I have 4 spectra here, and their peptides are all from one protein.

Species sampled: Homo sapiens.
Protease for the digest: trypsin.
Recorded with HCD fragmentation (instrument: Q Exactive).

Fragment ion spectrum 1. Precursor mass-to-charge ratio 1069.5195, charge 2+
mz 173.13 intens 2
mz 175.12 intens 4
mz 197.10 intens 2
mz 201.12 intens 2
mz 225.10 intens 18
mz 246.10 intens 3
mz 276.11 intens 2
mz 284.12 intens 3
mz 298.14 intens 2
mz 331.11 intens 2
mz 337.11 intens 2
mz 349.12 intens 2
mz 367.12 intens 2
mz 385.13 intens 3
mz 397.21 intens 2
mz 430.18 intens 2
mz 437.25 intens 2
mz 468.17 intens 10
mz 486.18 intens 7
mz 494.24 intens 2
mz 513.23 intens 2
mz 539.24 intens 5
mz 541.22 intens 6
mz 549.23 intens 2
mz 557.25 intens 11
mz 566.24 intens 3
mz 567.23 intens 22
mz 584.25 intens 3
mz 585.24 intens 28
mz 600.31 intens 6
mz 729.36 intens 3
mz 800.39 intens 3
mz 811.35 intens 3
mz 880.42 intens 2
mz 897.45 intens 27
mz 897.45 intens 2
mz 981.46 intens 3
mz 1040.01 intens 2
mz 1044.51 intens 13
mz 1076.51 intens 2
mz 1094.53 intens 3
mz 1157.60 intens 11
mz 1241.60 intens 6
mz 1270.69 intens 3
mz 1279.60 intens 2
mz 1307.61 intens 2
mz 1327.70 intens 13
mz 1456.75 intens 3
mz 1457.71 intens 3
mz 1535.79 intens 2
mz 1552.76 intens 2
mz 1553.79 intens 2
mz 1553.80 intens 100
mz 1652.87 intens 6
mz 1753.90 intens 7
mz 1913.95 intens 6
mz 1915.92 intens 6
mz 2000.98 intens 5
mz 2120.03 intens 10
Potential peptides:
  HSC(+57.02)TVPEGLLFPAEYYVR	99%
Explained peaks: {"173.13": "internal-TV-CO", "175.12": "y1", "197.10": "a2", "201.12": "internal-TV", "225.10": "b2", "284.12": "internal-PEG", "298.14": "internal-PAE", "331.11": "internal-SC(+57.02)T-H2O", "349.12": "internal-SC(+57.02)T", "367.12": "b3-H2O", "385.13": "b3", "397.21": "internal-PEGL", "437.25": "y3", "468.17": "b4-H2O", "486.18": "b4", "557.25": "a5", "567.23": "b5-H2O", "585.24": "b5", "600.31": "y4", "729.36": "y5", "800.39": "y6", "811.35": "b7", "880.42": "y7-NH3", "897.45": "y7", "981.46": "b9", "1044.51": "y8", "1076.51": "b10-H2O", "1094.53": "b10", "1157.60": "y9", "1241.60": "b11", "1270.69": "y10", "1327.70": "y11", "1456.75": "y12", "1535.79": "y13-H2O", "1553.80": "y13", "1652.87": "y14", "1753.90": "y15", "1913.95": "y16", "2000.98": "y17"}

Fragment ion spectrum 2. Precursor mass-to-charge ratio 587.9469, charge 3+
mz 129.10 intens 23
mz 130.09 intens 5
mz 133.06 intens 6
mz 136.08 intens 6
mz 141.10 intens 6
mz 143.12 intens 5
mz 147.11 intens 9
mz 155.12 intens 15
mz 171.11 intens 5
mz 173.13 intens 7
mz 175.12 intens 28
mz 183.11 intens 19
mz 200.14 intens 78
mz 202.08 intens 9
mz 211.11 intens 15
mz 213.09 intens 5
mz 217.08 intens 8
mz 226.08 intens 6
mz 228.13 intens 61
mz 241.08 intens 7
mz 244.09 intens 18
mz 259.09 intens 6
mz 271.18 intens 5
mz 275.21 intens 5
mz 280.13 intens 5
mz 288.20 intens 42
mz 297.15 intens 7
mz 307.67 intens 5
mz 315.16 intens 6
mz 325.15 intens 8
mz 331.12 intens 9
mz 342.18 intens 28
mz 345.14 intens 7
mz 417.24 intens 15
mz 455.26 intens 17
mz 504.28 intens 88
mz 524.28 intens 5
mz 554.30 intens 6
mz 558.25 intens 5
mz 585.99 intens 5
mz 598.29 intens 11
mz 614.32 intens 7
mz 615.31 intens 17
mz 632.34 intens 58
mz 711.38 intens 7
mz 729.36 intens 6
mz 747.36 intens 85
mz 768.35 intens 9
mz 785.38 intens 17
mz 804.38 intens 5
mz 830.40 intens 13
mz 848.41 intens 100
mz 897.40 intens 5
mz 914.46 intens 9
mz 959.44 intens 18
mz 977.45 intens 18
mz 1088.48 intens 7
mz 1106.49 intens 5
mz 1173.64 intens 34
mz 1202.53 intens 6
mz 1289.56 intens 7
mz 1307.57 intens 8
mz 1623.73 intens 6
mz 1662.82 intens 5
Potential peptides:
  NLNLSNEETDQSEIR	99%
Explained peaks: {"175.12": "y1", "200.14": "a2", "202.08": "internal-SN", "211.11": "b2-NH3", "217.08": "internal-TD", "226.08": "internal-NE-H2O", "228.13": "b2", "241.08": "internal-EE-H2O", "244.09": "internal-NE", "259.09": "internal-EE", "271.18": "y2-NH3", "288.20": "y2", "297.15": "internal-NLS-H2O", "307.67": "y5-H2O++", "315.16": "internal-NLS", "325.15": "b3-NH3", "331.12": "internal-SNE", "342.18": "b3", "345.14": "internal-TDQ", "417.24": "y3", "455.26": "b4", "504.28": "y4", "524.28": "b5-H2O", "614.32": "y5-H2O", "615.31": "y5-NH3", "632.34": "y5", "729.36": "y6-H2O", "747.36": "y6", "768.35": "b7-NH3", "785.38": "b7", "830.40": "y7-H2O", "848.41": "y7", "897.40": "b8-NH3", "959.44": "y8-H2O", "977.45": "y8", "1088.48": "y9-H2O", "1106.49": "y9", "1202.53": "y10-H2O", "1289.56": "y11-H2O", "1307.57": "y11"}

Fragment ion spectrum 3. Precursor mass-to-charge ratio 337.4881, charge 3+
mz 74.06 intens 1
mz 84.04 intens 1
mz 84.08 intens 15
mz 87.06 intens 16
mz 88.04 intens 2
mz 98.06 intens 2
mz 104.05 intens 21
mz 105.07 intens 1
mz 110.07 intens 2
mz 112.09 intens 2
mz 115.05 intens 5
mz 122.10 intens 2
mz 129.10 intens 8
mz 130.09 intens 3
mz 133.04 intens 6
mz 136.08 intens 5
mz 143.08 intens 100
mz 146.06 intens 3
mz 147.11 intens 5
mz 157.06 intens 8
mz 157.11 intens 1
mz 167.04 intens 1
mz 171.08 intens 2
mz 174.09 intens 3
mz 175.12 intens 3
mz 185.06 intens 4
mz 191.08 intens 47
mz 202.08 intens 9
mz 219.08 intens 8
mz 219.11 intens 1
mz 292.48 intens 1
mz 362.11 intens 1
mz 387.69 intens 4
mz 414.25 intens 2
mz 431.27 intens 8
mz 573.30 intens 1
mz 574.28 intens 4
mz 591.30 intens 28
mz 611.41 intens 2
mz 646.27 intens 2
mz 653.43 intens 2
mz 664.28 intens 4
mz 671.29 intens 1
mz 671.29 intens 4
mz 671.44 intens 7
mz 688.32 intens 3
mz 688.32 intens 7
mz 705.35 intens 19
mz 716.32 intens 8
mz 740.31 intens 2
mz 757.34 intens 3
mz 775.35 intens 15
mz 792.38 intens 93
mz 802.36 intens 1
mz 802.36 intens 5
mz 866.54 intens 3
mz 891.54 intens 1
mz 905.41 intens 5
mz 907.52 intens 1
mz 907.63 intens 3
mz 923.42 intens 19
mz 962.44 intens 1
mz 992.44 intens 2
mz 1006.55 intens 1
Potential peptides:
  SMSNC(+57.02)QRK	99%
Explained peaks: {"74.06": "y1++", "84.04": "immonium Q-NH3", "84.08": "immonium K-NH3", "87.06": "immonium N", "104.05": "immonium M", "112.09": "immonium R-NH3", "129.10": "y1-H2O", "130.09": "y1-NH3", "133.04": "immonium C(cam)", "147.11": "y1", "174.09": "internal-SN-CO", "191.08": "a2", "202.08": "internal-SN", "219.08": "b2", "362.11": "internal-SNC(+57.02)", "387.69": "y6-H2O++", "414.25": "y3-NH3", "431.27": "y3", "573.30": "y4-H2O", "574.28": "y4-NH3", "591.30": "y4", "688.32": "y5-NH3", "705.35": "y5", "775.35": "y6-NH3", "792.38": "y6", "905.41": "y7-H2O", "923.42": "y7"}

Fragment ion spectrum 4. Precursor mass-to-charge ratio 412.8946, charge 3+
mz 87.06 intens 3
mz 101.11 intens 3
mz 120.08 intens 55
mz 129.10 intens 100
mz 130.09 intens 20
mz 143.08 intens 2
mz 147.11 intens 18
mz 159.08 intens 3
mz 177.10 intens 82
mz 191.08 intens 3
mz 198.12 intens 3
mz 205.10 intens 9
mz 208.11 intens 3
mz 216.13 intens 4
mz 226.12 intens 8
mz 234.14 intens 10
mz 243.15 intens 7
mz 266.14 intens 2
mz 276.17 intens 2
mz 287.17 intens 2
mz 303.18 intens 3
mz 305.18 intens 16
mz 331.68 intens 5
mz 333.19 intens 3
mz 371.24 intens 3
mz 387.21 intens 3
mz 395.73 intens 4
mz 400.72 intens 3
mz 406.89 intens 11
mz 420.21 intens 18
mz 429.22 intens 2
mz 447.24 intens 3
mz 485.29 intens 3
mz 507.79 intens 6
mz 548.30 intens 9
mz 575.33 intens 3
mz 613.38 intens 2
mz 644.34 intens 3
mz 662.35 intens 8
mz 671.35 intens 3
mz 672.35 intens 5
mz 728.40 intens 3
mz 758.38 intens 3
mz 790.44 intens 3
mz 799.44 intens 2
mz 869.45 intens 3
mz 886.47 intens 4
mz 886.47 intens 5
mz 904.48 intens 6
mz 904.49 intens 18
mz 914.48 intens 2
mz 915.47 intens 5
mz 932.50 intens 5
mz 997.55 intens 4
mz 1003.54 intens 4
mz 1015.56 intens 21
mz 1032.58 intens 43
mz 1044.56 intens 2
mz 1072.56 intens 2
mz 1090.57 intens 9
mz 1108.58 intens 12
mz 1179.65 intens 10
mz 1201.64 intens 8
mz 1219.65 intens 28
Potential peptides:
  GFKNKNKDASK	99%
Explained peaks: {"87.06": "immonium N", "101.11": "immonium K", "120.08": "immonium F", "129.10": "y1-H2O", "130.09": "y1-NH3", "147.11": "y1", "159.08": "internal-AS", "177.10": "a2", "205.10": "b2", "216.13": "y2-H2O", "234.14": "y2", "243.15": "internal-KN", "266.14": "y5-NH3++", "276.17": "internal-FK", "287.17": "y3-H2O", "305.18": "y3", "331.68": "y6++", "333.19": "b3", "371.24": "internal-KNK", "387.21": "y7-NH3++", "395.73": "y7++", "400.72": "b7-NH3++", "406.89": "prec-H2O+++", "420.21": "y4", "429.22": "b4-H2O", "447.24": "b4", "485.29": "internal-KNKN", "507.79": "y9-H2O++", "548.30": "y5", "575.33": "b5", "644.34": "y6-H2O", "662.35": "y6", "672.35": "b6-NH3", "790.44": "y7", "886.47": "y8-H2O", "904.49": "y8", "914.48": "b8-H2O", "915.47": "b8-NH3", "932.50": "b8", "1003.54": "b9", "1015.56": "y9-NH3", "1032.58": "y9", "1072.56": "b10-H2O", "1090.57": "b10", "1179.65": "y10"}

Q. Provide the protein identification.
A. Partner and localizer of BRCA2 (PALB2, Q86YC2).

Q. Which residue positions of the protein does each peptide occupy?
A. HSCTVPEGLLFPAEYYVR (394-411), SMSNCQRK (415-422), GFKNKNKDASK (439-449), NLNLSNEETDQSEIR (450-464).

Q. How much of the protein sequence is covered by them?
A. 4% of the protein: 52 of 1186 residues.